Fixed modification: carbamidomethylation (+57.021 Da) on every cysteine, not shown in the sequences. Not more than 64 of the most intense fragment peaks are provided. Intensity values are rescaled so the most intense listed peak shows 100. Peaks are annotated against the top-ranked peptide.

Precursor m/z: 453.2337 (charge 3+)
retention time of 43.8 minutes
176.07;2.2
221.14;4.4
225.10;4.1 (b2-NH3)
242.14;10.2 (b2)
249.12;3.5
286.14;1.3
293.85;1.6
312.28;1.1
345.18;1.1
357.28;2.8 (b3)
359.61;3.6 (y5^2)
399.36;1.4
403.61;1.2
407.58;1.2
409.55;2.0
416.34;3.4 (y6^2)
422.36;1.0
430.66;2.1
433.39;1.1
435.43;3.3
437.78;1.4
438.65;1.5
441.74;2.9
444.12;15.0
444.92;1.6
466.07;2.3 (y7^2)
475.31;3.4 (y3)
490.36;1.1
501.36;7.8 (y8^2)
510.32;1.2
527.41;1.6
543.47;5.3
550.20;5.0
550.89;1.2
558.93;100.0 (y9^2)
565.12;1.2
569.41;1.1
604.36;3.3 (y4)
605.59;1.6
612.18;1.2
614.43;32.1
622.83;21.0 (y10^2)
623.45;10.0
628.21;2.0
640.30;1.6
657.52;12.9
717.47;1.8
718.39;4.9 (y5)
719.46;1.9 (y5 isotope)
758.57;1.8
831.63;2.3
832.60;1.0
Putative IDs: {"IQDAVLNEYHR": "firm, 99%"}
Chemical formula: C59H92N18O19
Theoretical neutral mass: 1356.6786 Da
Precursor error: +0.5 ppm
Bonds covered: 8 of 10
Order taken from the database: Y9-R11

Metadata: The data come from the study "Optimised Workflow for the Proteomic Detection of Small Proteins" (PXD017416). The sample analysed here came from Bacillus subtilis subsp. subtilis str. 168. The sample: strain: 168 trp+; material: cells; extract: trypsin digest; method: LTQ Orbitrap Elite, CID. The proteins underwent trypsin digestion. Tandem mass spectra were obtained by CID. Fragment m/z values are accurate only to about 0.5.